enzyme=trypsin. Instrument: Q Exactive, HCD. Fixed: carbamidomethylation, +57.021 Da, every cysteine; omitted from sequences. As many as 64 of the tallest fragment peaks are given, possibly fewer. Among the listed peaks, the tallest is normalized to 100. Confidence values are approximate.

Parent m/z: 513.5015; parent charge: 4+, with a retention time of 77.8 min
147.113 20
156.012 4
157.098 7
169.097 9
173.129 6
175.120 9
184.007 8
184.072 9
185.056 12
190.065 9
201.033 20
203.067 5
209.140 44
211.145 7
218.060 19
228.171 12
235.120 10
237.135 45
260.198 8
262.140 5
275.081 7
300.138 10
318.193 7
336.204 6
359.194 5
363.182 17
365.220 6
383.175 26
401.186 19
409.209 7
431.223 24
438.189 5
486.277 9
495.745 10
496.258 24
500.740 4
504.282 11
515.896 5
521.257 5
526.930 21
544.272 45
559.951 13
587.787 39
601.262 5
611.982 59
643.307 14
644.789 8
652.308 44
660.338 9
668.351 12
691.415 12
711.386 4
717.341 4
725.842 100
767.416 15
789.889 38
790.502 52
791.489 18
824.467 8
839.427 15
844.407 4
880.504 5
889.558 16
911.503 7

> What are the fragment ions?
m/z 157.098: int(GV)
m/z 175.120: y1
m/z 190.065: a2
m/z 218.060: b2
m/z 228.171: int(VK)
m/z 275.081: b3
m/z 363.182: y9^3
m/z 431.223: y7^2
m/z 495.745: y8^2
m/z 504.282: int(VKFE)
m/z 526.930: y13^3
m/z 544.272: y9^2
m/z 559.951: y14^3
m/z 587.787: y10^2
m/z 611.982: y16^3
m/z 643.307: y11-H2O^2
m/z 652.308: y11^2
m/z 725.842: y12^2
m/z 789.889: y13^2
m/z 839.427: y14^2
m/z 844.407: y7-NH3

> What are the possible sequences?
1) GCGVVKFESPEVAERACR: high